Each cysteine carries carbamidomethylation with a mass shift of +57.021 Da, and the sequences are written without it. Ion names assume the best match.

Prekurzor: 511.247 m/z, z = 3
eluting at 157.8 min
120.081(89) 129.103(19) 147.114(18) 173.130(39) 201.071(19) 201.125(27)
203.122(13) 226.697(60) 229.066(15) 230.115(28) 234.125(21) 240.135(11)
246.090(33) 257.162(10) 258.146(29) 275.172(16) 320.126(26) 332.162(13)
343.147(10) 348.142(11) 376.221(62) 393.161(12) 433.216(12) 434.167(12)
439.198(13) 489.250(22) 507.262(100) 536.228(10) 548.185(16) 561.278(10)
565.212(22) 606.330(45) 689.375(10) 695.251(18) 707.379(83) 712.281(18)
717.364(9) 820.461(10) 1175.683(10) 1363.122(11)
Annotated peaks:
y1 147.114
y2 275.172
y3 376.221
y4 507.262
y5 606.330
y6 707.379
y7 820.461
b2 246.090
b3 393.161
b5 565.212
b6 712.281
y1-H2O 129.103
y2-H2O 257.162
y2-NH3 258.146
y4-H2O 489.250
y6-H2O 689.375
b2-NH3 229.066
b5-NH3 548.185
b6-NH3 695.251
int. TV-CO 173.130
int. TV 201.125
int. TQ 230.115
int. FGD 320.126
int. TVM 332.162
int. TVMT 433.216
int. NFGD 434.167
immonium F 120.081
Best hit: MNFGDFLTVMTQK, probability 0.99
Calculated monoisotopic mass: 1530.7211 Da; Intensity explained: 80%; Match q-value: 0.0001; Protein: Centrin-2 (CETN2, P41208); Taxon: Homo sapiens; Observed mass: 1530.719 Da; Stretches of unproven order: M1-N2, G4-D5

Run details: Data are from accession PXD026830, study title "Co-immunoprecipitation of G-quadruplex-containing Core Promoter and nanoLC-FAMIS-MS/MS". Species: Homo sapiens. The sample: strain: HEK293T; material: nuclear extract; extract: pull-down with biotinylated G4-containing core promoter DNA; treatment: vehicle (DMSO). The proteins were cleaved with trypsin. Instrument = Orbitrap Exploris 480; fragmentation = HCD.